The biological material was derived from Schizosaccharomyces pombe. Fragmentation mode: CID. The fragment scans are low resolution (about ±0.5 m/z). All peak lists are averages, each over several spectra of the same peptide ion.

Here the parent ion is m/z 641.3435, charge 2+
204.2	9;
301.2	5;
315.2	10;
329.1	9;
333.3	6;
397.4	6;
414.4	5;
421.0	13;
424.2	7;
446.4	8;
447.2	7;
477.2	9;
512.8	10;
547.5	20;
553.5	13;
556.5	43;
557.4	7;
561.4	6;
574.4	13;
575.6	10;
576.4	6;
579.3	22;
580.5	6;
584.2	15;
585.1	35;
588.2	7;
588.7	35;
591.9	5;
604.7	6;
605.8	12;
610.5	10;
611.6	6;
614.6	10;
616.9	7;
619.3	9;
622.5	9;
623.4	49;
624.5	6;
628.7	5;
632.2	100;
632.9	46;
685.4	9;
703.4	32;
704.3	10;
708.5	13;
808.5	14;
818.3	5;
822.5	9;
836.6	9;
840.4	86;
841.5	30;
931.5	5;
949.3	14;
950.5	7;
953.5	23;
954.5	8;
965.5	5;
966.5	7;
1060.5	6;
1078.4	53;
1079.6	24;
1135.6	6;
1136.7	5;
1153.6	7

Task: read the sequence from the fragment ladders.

Since the precursor at m/z 641.3435 has charge 2+, its neutral mass is 1280.672 Da.

Start at 19.018 (water plus a proton) and follow the y series from the C-terminus:
y2 204.2: +185.2 = a gap that fits A + N, or G + K/Q (order open)
y3 333.3: +129.1 = E
y4 446.4: +113.1 = L/I
y5 574.4: +128.0 = K/Q
y6 703.4: +129.0 = E
y7 840.4: +137.0 = H
y8 953.5: +113.1 = L/I
From the final y ion to the whole peptide (MH+): 328.2 = an unread stretch

b ions: N-terminus first, starting mass one proton (1.007):
b? 329.1: +328.1 = an unread stretch
b? 579.3: +250.2 = a gap that fits C + F, or C + M(+15.99), or H + L/I, or S + Y (order open)
b? 708.5: +129.2 = E
b? 836.6: +128.1 = K/Q
b? 949.3: +112.7 = L/I
b? 1078.4: +129.1 = E
b? 1135.6: +57.2 = G
Taking water and the last b ion from MH+ leaves 128.1 = K/Q

That gives <328.1>LHE(K/Q)LEG(K/Q); these steps do not settle the rest. Any L could be I.

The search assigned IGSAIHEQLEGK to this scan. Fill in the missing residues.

328.1 Da is IGSA, whose residues add up to 328.175.
Calculated mass 1280.672 Da; observed 1280.672 Da.

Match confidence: 99%
Ions assigned: 204.2 (y2), 333.3 (y3), 446.4 (y4), 574.4 (y5), 703.4 (y6), 840.4 (y7), 421.0 (y7^2), 953.5 (y8), 477.2 (y8^2), 512.8 (y9^2), 556.5 (y10^2), 585.1 (y11^2), 329.1 (b4), 579.3 (b6), 708.5 (b7), 836.6 (b8), 949.3 (b9), 1078.4 (b10), 1135.6 (b11), 315.2 (y3-H2O), 685.4 (y6-H2O), 547.5 (y10-H2O^2), 424.2 (b5-H2O), 561.4 (b6-H2O), 818.3 (b8-H2O), 931.5 (b9-H2O), 1060.5 (b10-H2O), 301.2 (a4), 414.4 (a5), 632.2 (prec-H2O^2), 704.3 (y6 isotope), 841.5 (y7 isotope), 954.5 (y8 isotope), 1079.6 (b10 isotope), 1136.7 (b11 isotope)